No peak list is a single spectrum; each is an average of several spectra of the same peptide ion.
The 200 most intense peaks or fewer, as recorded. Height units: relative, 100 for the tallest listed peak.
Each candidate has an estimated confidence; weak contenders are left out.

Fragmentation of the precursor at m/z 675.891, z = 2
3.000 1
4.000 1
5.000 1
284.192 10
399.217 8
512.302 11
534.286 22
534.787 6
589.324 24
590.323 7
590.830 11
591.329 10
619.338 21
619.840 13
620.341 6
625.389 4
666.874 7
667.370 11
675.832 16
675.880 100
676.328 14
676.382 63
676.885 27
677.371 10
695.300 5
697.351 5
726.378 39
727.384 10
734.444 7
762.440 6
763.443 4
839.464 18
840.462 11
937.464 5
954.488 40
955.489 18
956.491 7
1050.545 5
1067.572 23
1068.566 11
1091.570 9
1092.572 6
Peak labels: y5+ = 589.324; y6+ = 726.378; y7+ = 839.464; y8+ = 954.488; y9+ = 1067.572; y9++ = 534.286; y10++ = 590.830; y11++ = 619.338; b3+ = 284.192; b5+ = 512.302; b6+ = 625.389; b7+ = 762.440; b10+ = 1091.570; y8-NH3+ = 937.464; y9-NH3+ = 1050.545; a7+ = 734.444; precursor-H2O++ = 666.874; precursor-NH3++ = 667.370; precursor++ = 675.880; GILD internal = 399.217; y9++ 13C = 534.787; y5+ 13C = 590.323; y10++ 13C = 591.329; y11++ 13C = 619.840; y11++ 13C2 = 620.341; precursor++ 13C = 676.382; precursor++ 13C2 = 676.885; y6+ 13C = 727.384; b7+ 13C = 763.443; y7+ 13C = 840.462; y8+ 13C = 955.489; y8+ 13C2 = 956.491; y9+ 13C = 1068.566; b10+ 13C = 1092.572
Sequences that fit:
1. LGILDLHSNQLK | very strong
PTMs: none | Elemental formula: C60H103N17O18 | Explained intensity: 92% | Order taken from the database: S8-Q10, L11-K12

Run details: Organism(s): Zea mays. Fragmentation: CID.